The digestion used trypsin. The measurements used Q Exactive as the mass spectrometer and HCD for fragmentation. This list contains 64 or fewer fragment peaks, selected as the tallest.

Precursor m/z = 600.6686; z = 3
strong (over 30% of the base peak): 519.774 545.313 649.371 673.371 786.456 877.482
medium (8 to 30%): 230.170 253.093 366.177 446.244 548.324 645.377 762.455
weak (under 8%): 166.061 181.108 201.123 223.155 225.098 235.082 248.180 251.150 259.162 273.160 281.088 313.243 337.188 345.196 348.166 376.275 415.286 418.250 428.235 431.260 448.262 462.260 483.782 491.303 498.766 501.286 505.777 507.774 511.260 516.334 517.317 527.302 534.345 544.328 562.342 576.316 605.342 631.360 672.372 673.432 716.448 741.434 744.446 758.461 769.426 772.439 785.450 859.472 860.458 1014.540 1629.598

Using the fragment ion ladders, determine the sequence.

In neutral form, the 3+ precursor at m/z 600.6686 has a mass of 1798.984 Da.

y-ion ladder, read starting at the C-terminus, from H2O plus a proton (19.018):
y2 491.303: +472.285 = a gap consistent with D + K(+229.16)
y3 548.324: +57.021 = G
y4 649.371: +101.047 = T
y5 762.455: +113.084 = L/I
y6 877.482: +115.027 = D
y7 1014.540: +137.058 = H
Taking the last y ion from MH+ leaves 785.45 = an open gap

We read the b series from the N-terminus, starting from a proton (1.007):
b1 345.196: +344.189 = D with the terminal +229.16
b2 446.244: +101.048 = T
b3 545.313: +99.069 = V
b4 673.371: +128.058 = Q
b5 786.456: +113.085 = L/I

These steps get as far as [TMT6plex]-DTVQLHDLTG{472.285}, leaving the gaps open. Leu and Ile weigh the same, so both are written L.

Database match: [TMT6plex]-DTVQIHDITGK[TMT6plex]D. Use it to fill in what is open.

K[TMT6plex]D weighs 472.285, for the gap of 472.285.
The whole peptide comes to 1798.983 Da, against 1798.984 measured.

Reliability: high
Fragment annotation:
673.371 → b4+
649.371 → y4+
545.313 → b3+
786.456 → b5+
519.774 → b7++
877.482 → y6+
762.455 → y5+
253.093 → internal HD
230.170 → tag ion
548.324 → y3+
446.244 → b2+
645.377 → a4+
366.177 → internal IHD
758.461 → a5+
462.260 → b6++
517.317 → a3+
345.196 → b1+
1014.540 → y7+
744.446 → y5-H2O+
491.303 → y2+
516.334 → internal TGK[TMT6plex]
251.150 → internal IH
418.250 → a2+
527.302 → b3-H2O+
507.774 → y7++
511.260 → b7-NH3++
859.472 → y6-H2O+
415.286 → internal GK[TMT6plex]
769.426 → b5-NH3+
201.123 → internal TV
631.360 → y4-H2O+
223.155 → internal IH-CO
225.098 → internal HD-CO
576.316 → b8++
860.458 → y6-NH3+
498.766 → y7-H2O++
428.235 → b2-H2O+